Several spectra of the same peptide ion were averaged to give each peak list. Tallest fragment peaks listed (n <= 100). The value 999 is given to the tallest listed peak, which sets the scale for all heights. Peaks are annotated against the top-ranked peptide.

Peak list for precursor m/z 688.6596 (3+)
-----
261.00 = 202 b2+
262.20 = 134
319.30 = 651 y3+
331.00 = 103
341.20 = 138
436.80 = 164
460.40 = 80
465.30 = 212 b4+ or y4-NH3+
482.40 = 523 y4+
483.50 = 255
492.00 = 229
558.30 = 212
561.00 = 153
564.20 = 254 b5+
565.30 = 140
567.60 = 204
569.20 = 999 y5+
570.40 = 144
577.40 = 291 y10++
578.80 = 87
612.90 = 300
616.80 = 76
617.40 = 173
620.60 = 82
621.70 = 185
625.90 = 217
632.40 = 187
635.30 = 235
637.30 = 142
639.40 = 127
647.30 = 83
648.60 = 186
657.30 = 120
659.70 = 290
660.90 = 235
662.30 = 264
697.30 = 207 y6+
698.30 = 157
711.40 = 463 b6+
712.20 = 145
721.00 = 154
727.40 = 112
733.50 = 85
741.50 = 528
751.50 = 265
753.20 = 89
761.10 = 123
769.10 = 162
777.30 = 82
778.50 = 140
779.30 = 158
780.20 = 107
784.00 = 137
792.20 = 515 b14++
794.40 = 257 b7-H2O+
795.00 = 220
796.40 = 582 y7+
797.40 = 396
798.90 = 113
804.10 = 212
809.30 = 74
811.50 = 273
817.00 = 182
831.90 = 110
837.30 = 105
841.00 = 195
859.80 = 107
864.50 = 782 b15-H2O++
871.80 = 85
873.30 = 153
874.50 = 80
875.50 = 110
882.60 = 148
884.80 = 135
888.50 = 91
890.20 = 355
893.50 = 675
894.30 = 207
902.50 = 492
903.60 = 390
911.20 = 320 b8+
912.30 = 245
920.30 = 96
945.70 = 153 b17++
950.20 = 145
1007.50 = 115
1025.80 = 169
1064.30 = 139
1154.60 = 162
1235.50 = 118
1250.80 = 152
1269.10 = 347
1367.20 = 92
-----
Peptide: MEGFVFTVNGWVQSYGSR, probability 0.99
Molecular formula: C94H134N24O27S
Share of listed intensity explained: 31%
Organism: Schizosaccharomyces pombe

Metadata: In terms of species, the sample is from Schizosaccharomyces pombe. Peptides were fragmented with CID. Expect fragment mass errors of up to 0.5 m/z.